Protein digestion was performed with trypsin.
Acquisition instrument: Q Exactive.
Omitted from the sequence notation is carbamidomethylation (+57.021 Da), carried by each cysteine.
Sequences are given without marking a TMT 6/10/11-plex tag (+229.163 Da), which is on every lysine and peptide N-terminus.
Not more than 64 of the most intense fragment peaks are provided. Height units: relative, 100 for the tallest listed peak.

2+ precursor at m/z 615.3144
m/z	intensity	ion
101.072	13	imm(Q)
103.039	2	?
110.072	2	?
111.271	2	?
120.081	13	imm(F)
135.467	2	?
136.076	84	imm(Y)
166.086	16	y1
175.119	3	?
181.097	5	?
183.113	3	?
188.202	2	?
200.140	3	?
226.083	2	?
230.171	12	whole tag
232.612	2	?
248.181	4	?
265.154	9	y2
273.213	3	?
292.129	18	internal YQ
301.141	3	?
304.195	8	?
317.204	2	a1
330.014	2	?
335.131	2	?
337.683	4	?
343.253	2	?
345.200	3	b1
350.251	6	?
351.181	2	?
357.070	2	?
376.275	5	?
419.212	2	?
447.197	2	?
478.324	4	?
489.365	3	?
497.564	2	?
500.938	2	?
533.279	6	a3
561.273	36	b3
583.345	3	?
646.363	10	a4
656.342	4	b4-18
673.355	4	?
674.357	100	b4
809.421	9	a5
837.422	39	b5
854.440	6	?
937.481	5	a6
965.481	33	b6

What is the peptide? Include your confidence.
DSELYQVF (0.99)

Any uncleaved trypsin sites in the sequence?
Zero.

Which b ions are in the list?
b1, b3, b4, b5 and b6.

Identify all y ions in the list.
y1 and y2.